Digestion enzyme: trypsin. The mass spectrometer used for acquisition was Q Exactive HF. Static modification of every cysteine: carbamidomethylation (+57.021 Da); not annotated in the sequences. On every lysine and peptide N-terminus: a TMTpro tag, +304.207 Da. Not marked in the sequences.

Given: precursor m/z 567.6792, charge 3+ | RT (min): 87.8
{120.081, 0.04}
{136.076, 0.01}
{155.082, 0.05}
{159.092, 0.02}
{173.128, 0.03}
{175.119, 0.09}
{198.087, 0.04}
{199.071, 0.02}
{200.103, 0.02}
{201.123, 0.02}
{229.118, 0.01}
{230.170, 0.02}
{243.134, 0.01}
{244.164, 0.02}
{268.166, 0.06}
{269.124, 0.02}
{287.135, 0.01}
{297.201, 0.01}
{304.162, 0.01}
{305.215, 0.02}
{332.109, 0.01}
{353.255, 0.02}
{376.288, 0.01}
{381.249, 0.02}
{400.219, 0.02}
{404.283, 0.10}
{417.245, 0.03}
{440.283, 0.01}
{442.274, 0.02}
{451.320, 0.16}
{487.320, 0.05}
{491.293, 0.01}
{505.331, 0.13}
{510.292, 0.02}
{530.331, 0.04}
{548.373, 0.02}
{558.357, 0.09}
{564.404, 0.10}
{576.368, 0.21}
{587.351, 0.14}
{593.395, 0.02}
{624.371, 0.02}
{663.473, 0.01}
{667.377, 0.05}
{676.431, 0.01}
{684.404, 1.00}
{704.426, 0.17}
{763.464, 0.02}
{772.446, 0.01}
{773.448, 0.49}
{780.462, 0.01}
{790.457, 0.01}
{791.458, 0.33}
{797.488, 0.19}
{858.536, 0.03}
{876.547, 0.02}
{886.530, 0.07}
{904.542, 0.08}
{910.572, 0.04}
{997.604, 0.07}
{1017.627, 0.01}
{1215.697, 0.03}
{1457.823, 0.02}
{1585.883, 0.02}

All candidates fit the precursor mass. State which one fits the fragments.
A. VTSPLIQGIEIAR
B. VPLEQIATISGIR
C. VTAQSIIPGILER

C, that is, VTAQSIIPGILER. b and y ions with a match: 3 for A, 2 for B and 16 for C.

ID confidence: almost certain
Ion assignments: y1 at 175.119, y2 at 304.162, y3 at 417.245, y4 at 530.331, y5 at 587.351, y6 at 684.404, y7 at 797.488, y8 at 910.572, y9 at 997.604, b1 at 404.283, b2 at 505.331, b3 at 576.368, b4 at 704.426, b5 at 791.458, b6 at 904.542, b7 at 1017.627, y2-NH3 at 287.135, y3-NH3 at 400.219, y6-NH3 at 667.377, y7-NH3 at 780.462, b2-H2O at 487.320, b3-H2O at 558.357, b5-H2O at 773.448, b6-H2O at 886.530, a1 at 376.288, a3 at 548.373, a4 at 676.431, a5 at 763.464, a6 at 876.547, internal PG at 155.082, internal SI-CO at 173.128, internal AQ at 200.103, internal SI at 201.123, internal LE at 243.134, internal IPG at 268.166, internal IIPG at 381.249, internal PGILE at 510.292, intact tag at 305.215